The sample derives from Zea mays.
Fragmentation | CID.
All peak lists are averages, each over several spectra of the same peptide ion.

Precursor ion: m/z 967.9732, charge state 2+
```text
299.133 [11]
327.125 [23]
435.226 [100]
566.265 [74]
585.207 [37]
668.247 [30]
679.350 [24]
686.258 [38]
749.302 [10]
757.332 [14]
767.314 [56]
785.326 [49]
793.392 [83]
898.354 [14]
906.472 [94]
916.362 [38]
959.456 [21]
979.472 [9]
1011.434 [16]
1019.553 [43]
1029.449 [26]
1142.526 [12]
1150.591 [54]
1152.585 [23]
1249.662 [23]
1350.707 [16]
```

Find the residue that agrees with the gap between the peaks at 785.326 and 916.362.
A difference of 131.036 is observed; it matches methionine (M), residue mass 131.040.

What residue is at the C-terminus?
R, that is, arginine.

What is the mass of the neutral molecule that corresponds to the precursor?
Taking the proton mass 1.00728 off the m/z and then multiplying by 2 gives 1933.932 Da.

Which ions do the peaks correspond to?
299.133 = a2, 327.125 = b2, 435.226 = y3, 566.265 = y4, 585.207 = b4, 668.247 = b5-H2O, 679.350 = y5, 686.258 = b5, 757.332 = a6, 767.314 = b6-H2O, 785.326 = b6, 793.392 = y6, 898.354 = b7-H2O, 906.472 = y7, 916.362 = b7, 959.456 = p-NH3²⁺, 1011.434 = b8-H2O, 1019.553 = y8, 1029.449 = b8, 1142.526 = b9, 1150.591 = y9, 1249.662 = y10, 1350.707 = y11

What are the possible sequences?
YYEETVMILNLMPYR (99%)

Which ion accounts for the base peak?
The ion y3 gives the peak at m/z 435.226; it corresponds to the last 3 residues (PYR), charge 1+.

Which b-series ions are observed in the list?
b2, b4, b5, b6, b7, b8 and b9.

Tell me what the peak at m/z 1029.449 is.
That's b8 at m/z 1029.449, in other words the first 8 residues (YYEETVMI), charge 1+.